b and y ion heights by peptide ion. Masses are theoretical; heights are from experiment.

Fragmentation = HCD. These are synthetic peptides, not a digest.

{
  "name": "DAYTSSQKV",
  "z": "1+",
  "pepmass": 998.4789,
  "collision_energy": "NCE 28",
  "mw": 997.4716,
  "peaks": [[246.181,446,"y2"],[350.135,428,"b3"],[374.240,408,"y3"],[451.182,983,"b4"],[461.272,633,"y4"],[548.304,999,"y5"],[625.246,343,"b6"],[649.352,718,"y6"],[753.305,400,"b7"],[812.415,435,"y7"],[883.452,750,"y8"]]
}

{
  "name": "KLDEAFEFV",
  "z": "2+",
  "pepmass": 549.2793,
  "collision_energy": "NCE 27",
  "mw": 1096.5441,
  "peaks": [[118.086,282,"y1"],[242.186,8,"b2"],[265.155,459,"y2"],[352.684,14,"b6²⁺"],[357.213,21,"b3"],[394.197,16,"y3"],[417.206,47,"b7²⁺"],[486.256,23,"b4"],[490.740,8,"b8²⁺"],[541.266,9,"y4"],[557.293,108,"b5"],[704.361,195,"b6"],[833.404,999,"b7"],[980.472,500,"b8"]]
}

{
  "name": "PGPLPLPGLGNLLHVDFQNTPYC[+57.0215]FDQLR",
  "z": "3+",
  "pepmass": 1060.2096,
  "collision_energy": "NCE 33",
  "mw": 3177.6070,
  "peaks": [[155.081,767,"b2"],[175.119,183,"y1"],[252.134,746,"b3"],[288.203,62,"y2"],[365.218,999,"b4"],[416.262,494,"y3"],[462.271,189,"b5"],[531.289,85,"y4"],[549.755,45,"y8²⁺"],[575.355,338,"b6"],[672.408,12,"b7"],[678.357,88,"y5"],[688.906,121,"b14²⁺"],[729.429,13,"b8"],[738.440,17,"b15²⁺"],[795.954,110,"b16²⁺"],[838.388,101,"y6"],[842.513,33,"b9"],[899.535,18,"b10"],[933.517,25,"b18²⁺"],[970.441,65,"y15²⁺"],[1001.451,48,"y7"],[1013.578,123,"b11"],[1098.504,582,"y8"],[1126.662,74,"b12"],[1169.058,19,"y19²⁺"],[1199.551,127,"y9"],[1239.746,122,"b13"],[1254.110,20,"y21²⁺"],[1302.637,283,"y22²⁺"],[1313.594,168,"y10"],[1359.179,18,"y23²⁺"],[1376.805,26,"b14"],[1407.705,129,"y24²⁺"],[1441.653,99,"y11"],[1588.721,126,"y12"],[1703.748,143,"y13"],[1802.817,67,"y14"],[1939.876,46,"y15"]]
}

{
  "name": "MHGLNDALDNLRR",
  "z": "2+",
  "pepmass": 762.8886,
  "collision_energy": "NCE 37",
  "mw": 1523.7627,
  "peaks": [[175.119,668,"y1"],[269.107,999,"b2"],[326.128,450,"b3"],[429.251,101,"y7²⁺"],[439.212,74,"b4"],[444.304,40,"y3"],[558.347,289,"y4"],[600.328,37,"y10²⁺"],[628.839,144,"y11²⁺"],[668.282,96,"b6"],[673.374,32,"y5"],[697.368,180,"y12²⁺"],[739.319,48,"b7"],[857.495,178,"y7"],[967.430,105,"b9"],[1086.565,46,"y9"],[1256.671,59,"y11"]]
}

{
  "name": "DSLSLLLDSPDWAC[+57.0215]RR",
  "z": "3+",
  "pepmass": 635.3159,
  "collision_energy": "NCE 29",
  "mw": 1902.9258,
  "peaks": [[175.119,41,"y1"],[203.066,121,"b2"],[316.150,73,"b3"],[374.687,117,"y5²⁺"],[403.182,74,"b4"],[480.727,43,"y7²⁺"],[516.266,30,"b5"],[524.243,627,"y8²⁺"],[562.288,10,"y4"],[581.757,272,"y9²⁺"],[629.350,50,"b6"],[638.299,578,"y10²⁺"],[694.841,898,"y11²⁺"],[748.367,84,"y5"],[751.383,490,"y12²⁺"],[794.899,999,"y13²⁺"],[851.441,193,"y14²⁺"]]
}

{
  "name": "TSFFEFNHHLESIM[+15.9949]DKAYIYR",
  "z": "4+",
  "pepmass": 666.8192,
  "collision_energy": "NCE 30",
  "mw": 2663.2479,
  "peaks": [[175.119,223,"y1"],[189.087,601,"b2"],[336.155,79,"b3"],[338.182,81,"y2"],[407.235,159,"y6²⁺"],[451.266,103,"y3"],[464.748,32,"y7²⁺"],[538.266,160,"y8²⁺"],[552.280,118,"y13³⁺"],[594.808,44,"y9²⁺"],[597.966,78,"y14³⁺"],[614.330,357,"y4"],[635.981,77,"y15³⁺"],[638.324,244,"y10²⁺"],[685.004,340,"y16³⁺"],[685.367,738,"y5"],[702.845,115,"y11²⁺"],[728.018,584,"y17³⁺"],[759.387,213,"y12²⁺"],[777.041,999,"y18³⁺"],[795.373,47,"b13²⁺"],[813.462,175,"y6"],[826.063,727,"y19³⁺"],[827.917,258,"y13²⁺"],[855.074,118,"y20³⁺"],[896.446,117,"y14²⁺"],[928.489,155,"y7"],[1027.002,83,"y16²⁺"],[1075.524,56,"y8"],[1091.523,82,"y17²⁺"]]
}

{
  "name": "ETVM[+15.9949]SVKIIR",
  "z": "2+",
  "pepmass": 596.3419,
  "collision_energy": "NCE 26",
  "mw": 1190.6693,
  "peaks": [[175.119,269,"y1"],[231.098,192,"b2"],[288.203,157,"y2"],[330.166,94,"b3"],[401.287,244,"y3"],[431.763,445,"y7²⁺"],[477.201,68,"b4"],[481.297,999,"y8²⁺"],[529.382,429,"y4"],[531.821,434,"y9²⁺"],[628.450,234,"y5"],[715.482,630,"y6"],[862.518,619,"y7"],[904.481,92,"b8"],[961.586,197,"y8"],[1017.565,102,"b9"]]
}

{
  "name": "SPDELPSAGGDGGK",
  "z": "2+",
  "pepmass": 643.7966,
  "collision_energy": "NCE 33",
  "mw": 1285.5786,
  "peaks": [[147.113,9,"y1"],[185.092,73,"b2"],[204.134,8,"y2"],[261.156,60,"y3"],[300.119,149,"b3"],[373.177,33,"y9²⁺"],[376.183,22,"y4"],[429.162,356,"b4"],[429.719,6,"y10²⁺"],[433.204,25,"y5"],[490.226,80,"y6"],[542.246,141,"b5"],[561.263,61,"y7"],[600.281,34,"y13²⁺"],[639.298,4,"b6"],[648.295,74,"y8"],[745.348,999,"y9"],[797.368,4,"b8"],[858.432,123,"y10"],[987.474,39,"y11"],[1102.501,63,"y12"]]
}

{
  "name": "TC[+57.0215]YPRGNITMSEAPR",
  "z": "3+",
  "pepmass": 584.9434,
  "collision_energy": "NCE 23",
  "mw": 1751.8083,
  "peaks": [[175.119,22,"y1"],[262.086,333,"b2"],[280.145,18,"y5²⁺"],[343.209,73,"y3"],[345.666,23,"y6²⁺"],[396.189,16,"y7²⁺"],[425.187,16,"b7²⁺"],[472.251,89,"y4"],[481.729,138,"b8²⁺"],[532.253,146,"b9²⁺"],[559.283,366,"y5"],[597.773,15,"b10²⁺"],[664.841,446,"y12²⁺"],[690.324,323,"y6"],[746.372,999,"y13²⁺"],[791.372,140,"y7"],[826.388,77,"y14²⁺"],[849.367,72,"b7"],[962.451,95,"b8"],[1063.499,42,"b9"]]
}

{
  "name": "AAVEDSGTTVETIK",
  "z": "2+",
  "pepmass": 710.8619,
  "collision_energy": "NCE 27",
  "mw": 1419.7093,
  "peaks": [[143.081,315,"b2"],[147.113,113,"y1"],[242.150,620,"b3"],[260.197,73,"y2"],[361.245,187,"y3"],[371.193,198,"b4"],[486.219,122,"b5"],[490.287,261,"y4"],[525.769,8,"y10²⁺"],[573.251,61,"b6"],[589.356,114,"y5"],[630.273,21,"b7"],[639.825,216,"y12²⁺"],[675.343,25,"y13²⁺"],[690.403,220,"y6"],[731.321,22,"b8"],[791.451,163,"y7"],[832.368,9,"b9"],[848.472,512,"y8"],[931.437,12,"b10"],[935.504,555,"y9"],[1050.531,999,"y10"],[1060.479,14,"b11"],[1179.574,865,"y11"],[1278.642,104,"y12"]]
}

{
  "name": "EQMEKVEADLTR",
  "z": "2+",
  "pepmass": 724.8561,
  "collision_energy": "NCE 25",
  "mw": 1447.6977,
  "peaks": [[175.119,160,"y1"],[258.108,504,"b2"],[276.167,48,"y2"],[389.149,170,"b3"],[389.251,569,"y3"],[466.264,184,"y8²⁺"],[504.278,83,"y4"],[518.192,154,"b4"],[530.785,43,"y9²⁺"],[575.315,340,"y5"],[596.306,714,"y10²⁺"],[646.286,54,"b5"],[660.335,357,"y11²⁺"],[704.357,917,"y6"],[745.355,255,"b6"],[803.426,999,"y7"],[874.398,174,"b7"],[931.521,620,"y8"],[1060.563,487,"y9"],[1191.604,430,"y10"]]
}

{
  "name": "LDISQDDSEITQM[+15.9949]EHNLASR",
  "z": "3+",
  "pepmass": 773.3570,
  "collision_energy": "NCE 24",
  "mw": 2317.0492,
  "peaks": [[175.119,17,"y1"],[229.118,335,"b2"],[262.151,32,"y2"],[333.188,33,"y3"],[342.202,184,"b3"],[429.234,105,"b4"],[446.272,28,"y4"],[487.230,21,"y8²⁺"],[551.259,17,"y9²⁺"],[557.293,43,"b5"],[560.315,38,"y5"],[601.783,103,"y10²⁺"],[658.325,67,"y11²⁺"],[672.320,35,"b6"],[722.846,38,"y12²⁺"],[766.362,162,"y13²⁺"],[787.347,19,"b7"],[823.876,180,"y14²⁺"],[826.417,29,"y7"],[881.389,509,"y15²⁺"],[936.899,116,"b16²⁺"],[945.418,349,"y16²⁺"],[973.452,28,"y8"],[988.934,999,"y17²⁺"],[1003.421,12,"b9"],[1045.476,174,"y18²⁺"],[1101.511,18,"y9"],[1102.990,108,"y19²⁺"],[1202.558,30,"y10"]]
}

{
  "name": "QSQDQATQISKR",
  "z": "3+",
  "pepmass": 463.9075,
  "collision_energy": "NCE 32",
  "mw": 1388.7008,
  "peaks": [[175.119,397,"y1"],[216.098,158,"b2"],[252.169,62,"y4²⁺"],[303.214,115,"y2"],[316.198,95,"y5²⁺"],[366.722,303,"y6²⁺"],[390.246,817,"y3"],[402.240,333,"y7²⁺"],[459.183,36,"b4"],[466.270,174,"y8²⁺"],[503.330,999,"y4"],[523.783,369,"y9²⁺"],[587.242,66,"b5"],[587.812,78,"y10²⁺"],[631.389,553,"y5"],[732.436,519,"y6"],[803.473,231,"y7"],[931.532,40,"y8"],[1046.559,75,"y9"]]
}